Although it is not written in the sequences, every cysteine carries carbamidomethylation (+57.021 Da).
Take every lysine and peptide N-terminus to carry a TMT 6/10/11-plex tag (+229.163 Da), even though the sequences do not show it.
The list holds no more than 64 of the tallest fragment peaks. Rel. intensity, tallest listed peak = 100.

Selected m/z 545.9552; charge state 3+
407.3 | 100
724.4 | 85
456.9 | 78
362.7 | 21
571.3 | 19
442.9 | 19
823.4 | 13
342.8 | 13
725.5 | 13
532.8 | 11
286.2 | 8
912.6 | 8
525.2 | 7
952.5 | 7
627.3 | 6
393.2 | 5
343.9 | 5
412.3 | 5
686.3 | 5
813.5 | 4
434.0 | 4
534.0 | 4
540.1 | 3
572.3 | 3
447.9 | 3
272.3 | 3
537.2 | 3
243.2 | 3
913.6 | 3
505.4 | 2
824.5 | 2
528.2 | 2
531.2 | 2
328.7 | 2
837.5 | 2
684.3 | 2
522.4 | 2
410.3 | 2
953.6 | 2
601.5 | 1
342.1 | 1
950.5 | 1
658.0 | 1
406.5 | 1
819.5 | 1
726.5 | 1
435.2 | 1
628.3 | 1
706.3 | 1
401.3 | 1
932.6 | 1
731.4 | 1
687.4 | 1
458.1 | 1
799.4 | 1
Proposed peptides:
1) FGHLEVPSSMFR, probability 0.99
Modified residues: only the fixed ones | Elemental formula: C72[13C]4H115N18[15N]O19S | Calculated monoisotopic mass: 1634.8442 Da | Precursor error: -0.3 ppm | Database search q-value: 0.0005 | Source protein: Lactoperoxidase (LPO, P22079) | Observed mass: 1634.844 Da
Fragment ions:
407.3: b5++
724.4: y6+
456.9: b6++
362.7: y6++
571.3: b3+
823.4: y7+
342.8: b4++
725.5: y6+ isotope
286.2: b3++
912.6: b6+
952.5: y8+
627.3: y5+
412.3: y7++
813.5: b5+
572.3: b3+ isotope
447.9: b6-H2O++
913.6: b6+ isotope
505.4: b7++
824.5: y7+ isotope
953.6: y8+ isotope
628.3: y5+ isotope

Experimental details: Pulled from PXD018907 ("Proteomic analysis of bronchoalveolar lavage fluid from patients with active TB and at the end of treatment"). The biological source of the sample is Homo sapiens. Sample details: material: bronchoalveolar lavage fluid supernatant; mixed groups: active TB pretreatment and end of treatment in one TMT set; extract: albumin and IgG depleted, C18 StageTip fractionated peptides; fraction: fraction 8. Protease used: trypsin. Recorded with CID fragmentation (instrument: Orbitrap Fusion Lumos). The fragment scans are low resolution (about ±0.5 m/z).